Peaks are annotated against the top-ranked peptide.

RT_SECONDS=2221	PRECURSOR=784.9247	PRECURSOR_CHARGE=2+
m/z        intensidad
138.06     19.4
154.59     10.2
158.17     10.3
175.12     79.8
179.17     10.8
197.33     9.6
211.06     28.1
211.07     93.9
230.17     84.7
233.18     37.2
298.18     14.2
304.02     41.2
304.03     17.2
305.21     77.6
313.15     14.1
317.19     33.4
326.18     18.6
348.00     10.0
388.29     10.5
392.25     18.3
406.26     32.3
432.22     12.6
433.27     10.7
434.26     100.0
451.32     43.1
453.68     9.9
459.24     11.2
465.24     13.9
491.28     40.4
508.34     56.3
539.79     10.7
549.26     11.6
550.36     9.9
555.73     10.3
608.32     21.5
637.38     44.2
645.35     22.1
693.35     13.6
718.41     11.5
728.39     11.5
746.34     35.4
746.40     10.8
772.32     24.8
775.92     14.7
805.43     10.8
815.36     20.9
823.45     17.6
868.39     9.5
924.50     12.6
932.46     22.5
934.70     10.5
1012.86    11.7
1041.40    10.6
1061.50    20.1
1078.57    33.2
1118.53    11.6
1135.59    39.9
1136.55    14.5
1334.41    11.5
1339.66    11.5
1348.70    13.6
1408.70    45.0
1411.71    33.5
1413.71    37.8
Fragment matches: 451.32: y1 +K[TMTpro] | 508.34: y2 +G | 637.38: y3 +E | 823.45: y5 +GE | 924.50: y6 +T | 1078.57: y8 +PG | 539.79: y8^2 | 1135.59: y9 +G | 434.26: b1 +[TMTpro]-E | 491.28: b2 +G | 645.35: b4 +PG | 746.40: b5 +T | 932.46: b7 +GE | 1061.50: b8 +E | 1118.53: b9 +G | 805.43: y5-H2O | 728.39: b5-H2O | 406.26: a1 | 718.41: a5 | 775.92: p-H2O^2 | 313.15: int. GPGT | 305.21: whole tag
Possible peptides:
1. [TMTpro]-EGPGTGEEGK[TMTpro]	0.99
Mods: a TMTpro tag on the N-terminus and a TMTpro tag on K10
Theoretical neutral mass: 1567.8339 Da
Share of listed intensity explained: 41%
Bond coverage: 7 of 9
Protein match: Exocyst complex component 8 (Exoc8, O54924)
Protein positions: 140-149
Species: Rattus norvegicus

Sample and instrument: The sample was taken from Rattus norvegicus. Recorded for this sample: strain: Wistar (RjHan:WI), male; material: liver; fraction: 2. Peptides were generated by digestion with trypsin. MS/MS on Q Exactive HF, fragmentation by HCD.